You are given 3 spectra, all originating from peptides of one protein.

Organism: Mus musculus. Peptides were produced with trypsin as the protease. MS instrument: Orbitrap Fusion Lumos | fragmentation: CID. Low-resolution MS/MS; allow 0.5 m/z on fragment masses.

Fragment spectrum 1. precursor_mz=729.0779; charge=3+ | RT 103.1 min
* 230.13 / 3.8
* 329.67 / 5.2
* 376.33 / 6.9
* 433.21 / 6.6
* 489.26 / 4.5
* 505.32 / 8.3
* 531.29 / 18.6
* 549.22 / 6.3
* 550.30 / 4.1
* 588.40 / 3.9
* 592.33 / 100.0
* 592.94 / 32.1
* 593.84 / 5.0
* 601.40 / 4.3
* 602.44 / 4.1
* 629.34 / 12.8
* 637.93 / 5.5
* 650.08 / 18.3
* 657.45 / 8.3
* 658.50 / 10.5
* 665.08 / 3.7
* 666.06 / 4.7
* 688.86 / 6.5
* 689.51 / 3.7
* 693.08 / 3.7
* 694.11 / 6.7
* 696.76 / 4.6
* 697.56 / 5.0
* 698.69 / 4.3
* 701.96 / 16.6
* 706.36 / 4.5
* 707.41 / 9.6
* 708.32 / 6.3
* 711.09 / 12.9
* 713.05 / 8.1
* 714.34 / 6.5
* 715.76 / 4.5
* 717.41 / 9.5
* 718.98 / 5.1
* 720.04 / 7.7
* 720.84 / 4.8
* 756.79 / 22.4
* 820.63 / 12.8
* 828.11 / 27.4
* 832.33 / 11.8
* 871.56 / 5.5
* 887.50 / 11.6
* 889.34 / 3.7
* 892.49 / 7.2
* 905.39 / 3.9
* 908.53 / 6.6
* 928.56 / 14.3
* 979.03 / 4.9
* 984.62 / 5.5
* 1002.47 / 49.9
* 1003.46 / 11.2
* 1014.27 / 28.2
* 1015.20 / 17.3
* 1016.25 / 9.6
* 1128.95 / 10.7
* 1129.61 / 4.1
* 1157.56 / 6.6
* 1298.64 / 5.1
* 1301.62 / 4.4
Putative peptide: (tmt)-TAEPSGDDVRGPSVVLK(tmt) 99%
Marked peaks:
376.33,y1
489.26,y2
531.29,b3
588.40,y3
592.33,y9(2+)
629.34,b10(2+)
650.08,y10(2+)
706.36,b12(2+)
707.41,y11(2+)
828.11,y14(2+)
871.56,y6
887.50,b7
892.49,y15(2+)
905.39,b16(2+)
928.56,y7
1002.47,b8
1003.46,b8 iso1

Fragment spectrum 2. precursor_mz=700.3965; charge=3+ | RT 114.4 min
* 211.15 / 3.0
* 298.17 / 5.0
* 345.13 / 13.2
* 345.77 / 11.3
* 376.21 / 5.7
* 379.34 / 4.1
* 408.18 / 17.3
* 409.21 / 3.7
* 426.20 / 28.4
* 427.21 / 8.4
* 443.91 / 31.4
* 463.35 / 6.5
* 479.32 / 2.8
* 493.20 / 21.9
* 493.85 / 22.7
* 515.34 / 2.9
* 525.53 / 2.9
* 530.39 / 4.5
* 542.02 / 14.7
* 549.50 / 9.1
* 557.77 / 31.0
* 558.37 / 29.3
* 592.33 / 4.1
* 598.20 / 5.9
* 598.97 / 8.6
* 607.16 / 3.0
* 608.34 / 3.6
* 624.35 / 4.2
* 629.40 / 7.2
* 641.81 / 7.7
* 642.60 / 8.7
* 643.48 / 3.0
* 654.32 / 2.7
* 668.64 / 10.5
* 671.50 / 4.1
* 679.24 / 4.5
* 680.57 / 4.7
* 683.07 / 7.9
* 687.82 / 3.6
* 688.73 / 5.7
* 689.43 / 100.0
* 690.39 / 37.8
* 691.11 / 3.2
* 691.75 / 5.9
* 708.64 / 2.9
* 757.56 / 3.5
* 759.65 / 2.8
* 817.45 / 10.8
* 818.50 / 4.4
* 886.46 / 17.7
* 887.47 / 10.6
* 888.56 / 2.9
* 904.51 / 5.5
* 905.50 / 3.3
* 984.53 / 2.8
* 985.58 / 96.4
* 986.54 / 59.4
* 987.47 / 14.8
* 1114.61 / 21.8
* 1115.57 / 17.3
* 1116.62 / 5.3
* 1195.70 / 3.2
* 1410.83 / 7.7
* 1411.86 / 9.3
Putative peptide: (tmt)-VSGGVQEVPLSQPESK(tmt) 99%
Marked peaks:
345.13,y4(2+)
376.21,y1
443.91,b7(2+)
463.35,y2
493.20,b8(2+)
530.39,b4
542.02,b9(2+)
557.77,y8(2+)
592.33,y3
629.40,b5
641.81,b11(2+)
689.43,y4
690.39,y4 iso1
757.56,b6
817.45,y5
818.50,y5 iso1
904.51,y6
905.50,y6 iso1
985.58,b8
986.54,b8 iso1
1114.61,y8
1115.57,y8 iso1
1195.70,b10
1410.83,b12

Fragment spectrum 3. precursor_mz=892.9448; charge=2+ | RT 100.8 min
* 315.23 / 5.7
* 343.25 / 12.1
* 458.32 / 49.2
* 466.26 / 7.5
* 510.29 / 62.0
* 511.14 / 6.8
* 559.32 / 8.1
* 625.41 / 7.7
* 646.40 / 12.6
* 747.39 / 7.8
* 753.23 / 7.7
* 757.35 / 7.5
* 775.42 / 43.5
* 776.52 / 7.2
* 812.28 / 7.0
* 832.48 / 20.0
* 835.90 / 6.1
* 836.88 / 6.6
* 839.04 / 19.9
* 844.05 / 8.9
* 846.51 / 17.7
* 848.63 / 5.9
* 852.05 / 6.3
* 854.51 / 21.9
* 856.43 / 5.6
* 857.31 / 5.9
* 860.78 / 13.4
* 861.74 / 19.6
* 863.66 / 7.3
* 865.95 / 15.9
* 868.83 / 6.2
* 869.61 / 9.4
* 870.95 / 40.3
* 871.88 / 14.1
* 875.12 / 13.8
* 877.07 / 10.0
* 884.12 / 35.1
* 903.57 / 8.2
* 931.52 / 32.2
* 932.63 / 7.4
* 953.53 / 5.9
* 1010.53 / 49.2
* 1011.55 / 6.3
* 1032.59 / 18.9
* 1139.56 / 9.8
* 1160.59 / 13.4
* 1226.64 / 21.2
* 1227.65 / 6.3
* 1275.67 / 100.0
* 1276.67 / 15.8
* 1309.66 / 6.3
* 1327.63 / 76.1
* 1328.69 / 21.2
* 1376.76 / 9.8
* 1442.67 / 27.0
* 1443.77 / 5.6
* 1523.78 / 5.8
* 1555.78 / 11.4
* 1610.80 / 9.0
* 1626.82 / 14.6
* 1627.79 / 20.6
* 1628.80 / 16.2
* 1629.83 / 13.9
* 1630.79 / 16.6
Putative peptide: (tmt)-LDTSEGVTQDTFSR 99%
Marked peaks:
315.23,a1
343.25,b1
458.32,b2
510.29,y4
511.14,y4 iso1
559.32,b3
625.41,y5
646.40,b4
747.39,a5
757.35,b5-H2O
775.42,b5
776.52,b5 iso1
832.48,b6
854.51,y7
884.12,precursor-H2O(2+)
903.57,a7
931.52,b7
932.63,b7 iso1
953.53,y8
1010.53,y9
1011.55,y9 iso1
1032.59,b8
1139.56,y10
1160.59,b9
1226.64,y11
1227.65,y11 iso1
1275.67,b10
1276.67,b10 iso1
1309.66,y12-H2O
1327.63,y12
1328.69,y12 iso1
1376.76,b11
1442.67,y13
1443.77,y13 iso1
1523.78,b12
1610.80,b13

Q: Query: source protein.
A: Collagen alpha-3(VI) chain (Col6a3, E9PWQ3).